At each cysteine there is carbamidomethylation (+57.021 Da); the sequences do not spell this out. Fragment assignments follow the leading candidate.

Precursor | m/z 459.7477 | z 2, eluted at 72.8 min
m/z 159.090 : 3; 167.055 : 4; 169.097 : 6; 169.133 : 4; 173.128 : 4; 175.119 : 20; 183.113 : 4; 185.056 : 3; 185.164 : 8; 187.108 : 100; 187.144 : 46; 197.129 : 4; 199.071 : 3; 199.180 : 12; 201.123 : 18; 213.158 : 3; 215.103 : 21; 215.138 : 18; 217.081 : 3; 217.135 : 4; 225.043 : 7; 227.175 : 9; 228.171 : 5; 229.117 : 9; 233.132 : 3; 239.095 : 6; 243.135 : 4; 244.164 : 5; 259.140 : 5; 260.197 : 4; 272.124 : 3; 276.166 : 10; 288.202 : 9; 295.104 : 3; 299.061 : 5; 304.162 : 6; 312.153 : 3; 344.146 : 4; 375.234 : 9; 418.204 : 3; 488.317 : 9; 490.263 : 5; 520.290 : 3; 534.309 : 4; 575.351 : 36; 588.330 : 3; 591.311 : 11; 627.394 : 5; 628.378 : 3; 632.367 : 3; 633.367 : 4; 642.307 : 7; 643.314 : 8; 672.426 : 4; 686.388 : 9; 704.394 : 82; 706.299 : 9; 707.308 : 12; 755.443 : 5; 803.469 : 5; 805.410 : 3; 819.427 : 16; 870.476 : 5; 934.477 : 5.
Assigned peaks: 187.108 is a2 | 704.394 is y6 | 575.351 is y5 | 215.103 is b2 | 175.119 is y1 | 201.123 is internal SL | 276.166 is y2 | 686.388 is y6-H2O | 375.234 is y3 | 488.317 is y4 | 229.117 is internal VE | 185.164 is internal LV-CO | 259.140 is y2-NH3 | 803.469 is y7 | 344.146 is b3 | 173.128 is internal SL-CO | 183.113 is internal SL-H2O | 213.158 is internal LV | 199.071 is internal ES-H2O | 217.081 is internal ES
Best candidate: DVESLVTR
Confidence: secure
Modified residues: none; Molecular formula: C38H67N11O15; Calculated monoisotopic mass: 917.4818 Da; Intensity explained: 55%; Backbone bonds with an ion: 7 of 7; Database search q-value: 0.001; Taxon: Aquifex aeolicus; Stretches of unproven order: none

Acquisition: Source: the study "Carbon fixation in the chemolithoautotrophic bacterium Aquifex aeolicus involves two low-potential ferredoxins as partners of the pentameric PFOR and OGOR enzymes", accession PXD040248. Biological source: Aquifex aeolicus. Sample conditions: strain: VF5; material: cells; medium: SME mineral medium with thiosulfate under H2/CO2; time: late exponential phase; extract: total protein extract (5% SDS), S-Trap digestion. Proteolysis: trypsin. Run on Q Exactive, fragmented with HCD.